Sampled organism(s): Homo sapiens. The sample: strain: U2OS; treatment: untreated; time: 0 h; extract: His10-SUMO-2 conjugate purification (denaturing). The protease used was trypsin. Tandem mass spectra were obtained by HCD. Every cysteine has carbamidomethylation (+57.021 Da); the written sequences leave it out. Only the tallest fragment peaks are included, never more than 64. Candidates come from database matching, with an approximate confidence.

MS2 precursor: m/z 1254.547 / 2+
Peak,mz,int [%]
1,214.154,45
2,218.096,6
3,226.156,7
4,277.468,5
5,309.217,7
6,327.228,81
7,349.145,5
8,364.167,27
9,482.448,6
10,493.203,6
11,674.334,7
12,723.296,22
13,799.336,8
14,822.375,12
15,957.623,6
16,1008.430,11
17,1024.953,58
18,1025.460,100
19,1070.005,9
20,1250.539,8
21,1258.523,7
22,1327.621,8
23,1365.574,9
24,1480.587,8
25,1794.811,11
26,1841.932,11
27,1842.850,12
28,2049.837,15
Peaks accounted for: 364.167 y_3+ +CGK | 493.203 y_4+ +E | 723.296 y_6+ +TE | 822.375 y_7+ +V | 1008.430 y_9+ +GE | 1250.539 y_11+ +LE | 1365.574 y_12+ +D | 1480.587 y_13+ +D | 1024.953 y_18++ | 1258.523 b_11+ | 218.096 a_2+ | 1025.460 y_18++ isotope
Top candidate: NMVDPKDIDDDLEGEVTEECGK (confidence 90%)
Modifications: only the fixed ones | Formula: C101H162N26O44S2 | Monoisotopic mass: 2507.0680 Da | Organism: Homo sapiens | Residues the ladder does not order: N1-D4, P5-D9, L12-E13, G14-E15, T17-E18, C20-K22